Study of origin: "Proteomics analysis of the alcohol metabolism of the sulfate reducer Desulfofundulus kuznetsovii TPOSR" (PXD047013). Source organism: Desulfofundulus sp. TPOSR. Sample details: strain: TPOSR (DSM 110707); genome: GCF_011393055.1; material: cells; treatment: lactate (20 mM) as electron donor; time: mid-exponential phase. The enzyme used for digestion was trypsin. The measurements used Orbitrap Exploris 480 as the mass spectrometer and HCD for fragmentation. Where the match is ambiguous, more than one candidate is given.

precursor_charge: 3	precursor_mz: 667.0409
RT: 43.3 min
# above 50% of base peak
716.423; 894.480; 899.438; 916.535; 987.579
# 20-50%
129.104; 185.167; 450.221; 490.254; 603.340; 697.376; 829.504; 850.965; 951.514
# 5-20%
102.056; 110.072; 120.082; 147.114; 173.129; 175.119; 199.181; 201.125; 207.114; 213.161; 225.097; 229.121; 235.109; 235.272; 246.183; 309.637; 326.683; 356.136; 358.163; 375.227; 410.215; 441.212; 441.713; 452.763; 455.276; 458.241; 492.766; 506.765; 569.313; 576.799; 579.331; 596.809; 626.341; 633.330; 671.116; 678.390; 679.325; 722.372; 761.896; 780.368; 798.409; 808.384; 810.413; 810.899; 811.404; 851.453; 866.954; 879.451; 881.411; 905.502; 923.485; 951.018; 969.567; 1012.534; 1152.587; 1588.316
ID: GRQINGASDLASLLLDEVK
Confidence: fairly confident
Modified residues: none | Chemical formula: C85H147N25O30 | Monoisotopic mass: 1998.0746 Da | Intensity explained: 56% | Bond coverage: 14 of 18 | Protein: Aminotransferase (SAMN02745219_00479, A0A1M6BQT0) | Residues: 338-356 | Measured neutral mass: 1998.101 Da | Order not shown by the fragments: G1-I4, S8-D9
Fragment annotation: imm(E) at 102.056, y1-H2O at 129.104, y1 at 147.114, internal SL-CO at 173.129, internal SL at 201.125, internal DL at 229.121, y2 at 246.183, internal LDE at 358.163, y3 at 375.227, b9-H2O(2+) at 441.212, b9-NH3(2+) at 441.713, b9(2+) at 450.221, b4 at 455.276, y4 at 490.254, b10(2+) at 506.765, b5 at 569.313, b12-H2O(2+) at 576.799, y5 at 603.340, b6 at 626.341, b13-H2O(2+) at 633.330, b7 at 697.376, y6 at 716.423, y7 at 829.504, b9 at 899.438, y8 at 916.535, y9-H2O at 969.567, y9 at 987.579, b10 at 1012.534, b12-H2O at 1152.587